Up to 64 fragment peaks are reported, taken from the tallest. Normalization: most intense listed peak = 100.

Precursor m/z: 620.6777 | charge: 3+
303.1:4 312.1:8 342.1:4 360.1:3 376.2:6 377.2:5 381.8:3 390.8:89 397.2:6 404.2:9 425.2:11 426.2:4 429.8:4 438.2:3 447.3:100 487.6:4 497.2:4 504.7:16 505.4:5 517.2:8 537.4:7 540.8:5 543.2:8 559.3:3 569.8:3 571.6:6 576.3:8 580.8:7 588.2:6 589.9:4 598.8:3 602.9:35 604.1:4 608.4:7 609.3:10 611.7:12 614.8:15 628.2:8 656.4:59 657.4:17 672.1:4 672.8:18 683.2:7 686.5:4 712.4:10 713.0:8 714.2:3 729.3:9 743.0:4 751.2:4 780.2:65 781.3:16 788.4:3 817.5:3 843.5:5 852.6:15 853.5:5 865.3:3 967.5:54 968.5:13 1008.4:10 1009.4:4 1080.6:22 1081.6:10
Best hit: (tmt)-VDVIPVN(deam)LPGEHGQR
Match confidence: 99%
Also possible: none
Theoretical neutral mass: 1859.0104 Da | Error: +0.5 ppm | Explained intensity: 71% | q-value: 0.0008 | Neutral mass: 1859.011 Da
Fragment matches:
y2+	303.1
y3+	360.1
y7++	390.8
y8++	447.3
y4+	497.2
y9++	504.7
b8++	540.8
b3+	543.2
y11++	602.9
prec-H2O+++	614.8
b4+	656.4
b4+ 13C	657.4
y6+	683.2
y7+	780.2
y7+ 13C	781.3
b14++	843.5
b6+	852.6
b6+ 13C	853.5
b7+	967.5
b7+ 13C	968.5
y9+	1008.4
y9+ 13C	1009.4
b8+	1080.6
b8+ 13C	1081.6

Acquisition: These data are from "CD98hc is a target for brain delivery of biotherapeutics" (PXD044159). The sample material stems from Homo sapiens. The peptides come from proteins digested with trypsin. Instrument: Orbitrap Fusion (fragmentation by CID). Expect fragment mass errors of up to 0.5 m/z.